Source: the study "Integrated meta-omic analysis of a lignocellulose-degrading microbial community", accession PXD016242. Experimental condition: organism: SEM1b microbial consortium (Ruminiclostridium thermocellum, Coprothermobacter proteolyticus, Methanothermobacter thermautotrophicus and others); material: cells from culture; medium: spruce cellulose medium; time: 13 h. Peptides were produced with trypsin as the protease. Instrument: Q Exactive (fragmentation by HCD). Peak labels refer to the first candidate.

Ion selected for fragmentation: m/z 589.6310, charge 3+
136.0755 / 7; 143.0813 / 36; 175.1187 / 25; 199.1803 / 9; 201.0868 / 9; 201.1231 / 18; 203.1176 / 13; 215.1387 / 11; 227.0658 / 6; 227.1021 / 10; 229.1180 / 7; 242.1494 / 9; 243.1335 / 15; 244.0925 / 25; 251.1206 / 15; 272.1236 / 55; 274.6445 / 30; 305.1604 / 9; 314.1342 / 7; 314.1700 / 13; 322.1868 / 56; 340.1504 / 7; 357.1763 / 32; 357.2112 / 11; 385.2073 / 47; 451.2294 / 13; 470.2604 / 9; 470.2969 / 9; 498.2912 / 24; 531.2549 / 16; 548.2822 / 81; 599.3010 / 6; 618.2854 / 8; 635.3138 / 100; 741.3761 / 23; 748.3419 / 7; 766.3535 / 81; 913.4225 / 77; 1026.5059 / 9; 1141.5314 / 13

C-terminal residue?
That is arginine (R).

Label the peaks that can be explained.
143.08 = b(2)+ | 175.12 = y(1)+ | 201.09 = internal AE | 201.12 = internal DI-CO | 215.14 = internal EL-CO | 227.10 = internal PE | 229.12 = internal DI | 242.15 = internal IQ | 243.13 = internal EL | 244.09 = internal QD | 272.12 = b(3)+ | 274.64 = y(4)++ | 305.16 = y(2)-NH3+ | 314.13 = internal SPE | 314.17 = internal AEL | 322.19 = y(2)+ | 357.18 = internal IQD | 357.21 = a(4)+ | 385.21 = b(4)+ | 451.23 = y(3)+ | 470.26 = internal LIQD | 470.30 = a(5)+ | 498.29 = b(5)+ | 531.25 = y(4)-NH3+ | 548.28 = y(4)+ | 618.29 = y(5)-NH3+ | 635.31 = y(5)+ | 741.38 = b(7)+ | 748.34 = y(6)-H2O+ | 766.35 = y(6)+ | 913.42 = y(7)+ | 1026.51 = y(8)+ | 1141.53 = y(9)+

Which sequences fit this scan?
AAELIQDIFMSPEFR [0.99]